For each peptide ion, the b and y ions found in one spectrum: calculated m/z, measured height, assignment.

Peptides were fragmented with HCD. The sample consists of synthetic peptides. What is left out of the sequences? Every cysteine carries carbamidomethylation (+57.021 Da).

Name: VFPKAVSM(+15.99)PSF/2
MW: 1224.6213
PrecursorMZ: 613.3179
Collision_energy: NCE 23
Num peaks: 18
166.086 30 y1
247.144 509 b2
253.118 20 y2
350.171 669 y3
438.736 30 b8++
490.250 999 y9++
497.206 40 y4
530.778 200 b10++
543.329 30 b5
563.784 80 y10++
584.238 60 y5
642.397 100 b6
729.429 20 b7
754.344 20 y7
876.465 330 b8
882.439 10 y8
979.492 500 y9
1060.550 20 b10

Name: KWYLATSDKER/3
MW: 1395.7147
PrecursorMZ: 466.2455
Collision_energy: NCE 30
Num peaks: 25
158.094 11 b2++
175.119 264 y1
216.632 138 y3++
274.145 80 y4++
304.162 207 y2
315.182 80 b2
317.661 344 y5++
331.687 23 b5++
368.185 390 y6++
403.704 344 y7++
432.257 528 y3
460.246 804 y8++
478.245 241 b3
541.777 953 y9++
547.283 459 y4
591.329 344 b4
634.315 964 y5
634.817 999 y10++
662.366 344 b5
735.363 838 y6
763.414 46 b6
806.400 918 y7
919.484 608 y8
965.473 23 b8
1082.548 138 y9

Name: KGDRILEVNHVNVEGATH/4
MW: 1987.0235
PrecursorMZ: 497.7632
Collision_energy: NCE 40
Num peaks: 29
156.077 999 y1
186.124 100 b2
257.124 330 y2
328.162 50 y3
342.214 20 b6++
385.183 200 y4
388.216 30 b10+++
406.735 60 b7++
456.269 60 b8++
457.252 30 b4
459.253 50 b12+++
482.236 20 y9++
513.291 140 b9++
514.226 120 y5
570.336 10 b5
581.820 150 b10++
613.294 60 y6
620.650 20 y17+++
631.354 40 b11++
683.420 20 b6
688.376 70 b12++
727.337 130 y7
737.910 20 b13++
802.431 10 b14++
812.462 60 b7
826.405 20 y8
830.942 10 b15++
911.531 40 b8
1025.574 130 b9

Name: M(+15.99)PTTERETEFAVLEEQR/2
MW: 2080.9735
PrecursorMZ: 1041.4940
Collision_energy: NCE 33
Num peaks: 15
175.119 490 y1
303.178 999 y2
432.220 490 y3
655.290 120 b11++
674.347 90 y5
753.881 669 y12++
844.452 100 y7
868.926 70 y14++
919.450 360 y15++
967.976 360 y16++
991.521 430 y8
1091.467 130 b9
1221.611 190 y10
1408.641 100 b12
1779.811 80 b15

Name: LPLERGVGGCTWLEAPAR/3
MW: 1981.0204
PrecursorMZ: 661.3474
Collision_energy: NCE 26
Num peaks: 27
172.108 20 y3++
175.119 40 y1
211.144 80 b2
328.690 100 y6++
343.209 210 y3
383.235 10 b7++
414.246 450 y4
421.730 60 y7++
472.253 20 y8++
520.271 90 b10++
543.289 999 y5
570.795 160 b11++
656.373 919 y6
663.835 310 b12++
720.377 100 b13++
765.462 60 b7
784.898 90 b14++
820.417 20 b15++
829.907 50 y15++
842.452 280 y7
879.505 40 b9
886.449 210 y16++
934.975 260 y17++
943.500 100 y8
1039.535 70 b10
1140.583 190 b11
1326.662 60 b12

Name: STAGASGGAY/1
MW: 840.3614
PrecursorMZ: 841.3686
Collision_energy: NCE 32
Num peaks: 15
182.081 579 y1
189.087 140 b2
253.118 561 y2
310.140 175 y3
317.146 683 b4
367.161 228 y4
388.183 579 b5
454.193 999 y5
475.215 193 b6
525.230 210 y6
532.236 158 b7
582.252 280 y7
589.258 315 b8
653.289 210 y8
660.295 175 b9

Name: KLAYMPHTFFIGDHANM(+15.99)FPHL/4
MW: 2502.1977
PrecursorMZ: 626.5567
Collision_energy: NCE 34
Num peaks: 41
132.102 105 y1
242.186 184 b2
269.161 631 y2
313.223 79 b3
366.214 999 y3
421.223 263 b7++
423.202 53 y7++
471.747 184 b8++
476.287 105 b4
491.732 210 y8++
513.282 131 y4
545.281 79 b9++
549.245 26 y9++
553.610 53 b14+++
577.289 53 b15+++
577.756 131 y10++
600.616 210 y15+++
607.327 263 b5
615.303 158 b16+++
618.815 105 b10++
632.966 342 y16+++
634.298 131 y11++
660.317 79 y5
664.315 105 b17+++
676.647 79 y17+++
704.380 131 b6
707.832 158 y12++
731.001 53 y18+++
754.680 131 y19+++
761.382 131 b13++
774.360 210 y6
781.366 237 y13++
791.375 53 b20+++
792.375 79 y20+++
831.890 263 y14++
841.439 26 b7
845.397 184 y7
900.420 105 y15++
948.946 263 y16++
982.456 79 y8
1154.505 79 y10

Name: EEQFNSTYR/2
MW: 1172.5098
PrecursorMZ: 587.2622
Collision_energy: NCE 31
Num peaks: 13
175.119 170 y1
259.092 80 b2
338.182 210 y2
387.151 90 b3
394.190 10 y6++
439.230 230 y3
458.220 20 y7++
526.262 579 y4
534.219 10 b4
640.305 999 y5
787.373 949 y6
915.432 440 y7
1044.474 20 y8

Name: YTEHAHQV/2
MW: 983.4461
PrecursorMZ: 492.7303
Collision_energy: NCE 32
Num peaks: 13
246.145 250 y2
265.118 549 b2
296.154 210 y5++
370.162 380 b6++
383.204 819 y3
411.199 619 y7++
434.191 889 b7++
454.241 380 y4
591.300 759 y5
602.257 559 b5
720.342 589 y6
739.316 999 b6
821.390 599 y7

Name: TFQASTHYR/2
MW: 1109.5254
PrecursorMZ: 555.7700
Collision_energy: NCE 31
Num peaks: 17
175.119 90 y1
249.123 240 b2
288.648 10 y4++
332.164 30 y5++
338.182 110 y2
367.683 20 y6++
377.182 120 b3
431.712 150 y7++
448.219 50 b4
475.241 120 y3
505.246 150 y8++
576.289 130 y4
663.321 500 y5
734.358 929 y6
773.358 10 b7
862.417 999 y7
1009.485 30 y8